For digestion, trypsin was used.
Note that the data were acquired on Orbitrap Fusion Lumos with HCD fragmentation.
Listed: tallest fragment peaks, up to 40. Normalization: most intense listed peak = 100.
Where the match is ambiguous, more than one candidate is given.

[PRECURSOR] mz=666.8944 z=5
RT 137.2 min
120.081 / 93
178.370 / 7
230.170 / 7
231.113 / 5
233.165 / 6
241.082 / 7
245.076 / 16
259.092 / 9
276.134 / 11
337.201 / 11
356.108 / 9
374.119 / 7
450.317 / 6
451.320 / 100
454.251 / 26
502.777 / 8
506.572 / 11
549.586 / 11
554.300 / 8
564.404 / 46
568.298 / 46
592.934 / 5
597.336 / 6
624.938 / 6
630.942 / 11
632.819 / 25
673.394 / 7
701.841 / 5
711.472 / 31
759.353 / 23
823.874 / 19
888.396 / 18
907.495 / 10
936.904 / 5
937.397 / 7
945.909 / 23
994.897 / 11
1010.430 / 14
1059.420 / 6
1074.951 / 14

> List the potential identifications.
{"(+304.21)-RPDYAPMES(+79.97)S(+79.97)DEEDEEFQFIK(+304.21)": "very high, 99%"}

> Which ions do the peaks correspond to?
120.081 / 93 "immonium F"
178.370 / 7 "?"
230.170 / 7 "?"
231.113 / 5 "?"
233.165 / 6 "?"
241.082 / 7 "int. EE-H2O"
245.076 / 16 "int. DE"
259.092 / 9 "int. EE"
276.134 / 11 "int. FQ"
337.201 / 11 "b3++"
356.108 / 9 "int. DEE-H2O"
374.119 / 7 "int. DEE"
450.317 / 6 "?"
451.320 / 100 "y1"
454.251 / 26 "b5++"
502.777 / 8 "b6++"
506.572 / 11 "?"
549.586 / 11 "?"
554.300 / 8 "?"
564.404 / 46 "y2"
568.298 / 46 "b7++"
592.934 / 5 "?"
597.336 / 6 "?"
624.938 / 6 "?"
630.942 / 11 "?"
632.819 / 25 "b8++"
673.394 / 7 "b3"
701.841 / 5 "?"
711.472 / 31 "y3"
759.353 / 23 "?"
823.874 / 19 "?"
888.396 / 18 "?"
907.495 / 10 "b5"
936.904 / 5 "?"
937.397 / 7 "?"
945.909 / 23 "?"
994.897 / 11 "b14-H3PO4++"
1010.430 / 14 "?"
1059.420 / 6 "b15-H3PO4++"
1074.951 / 14 "?"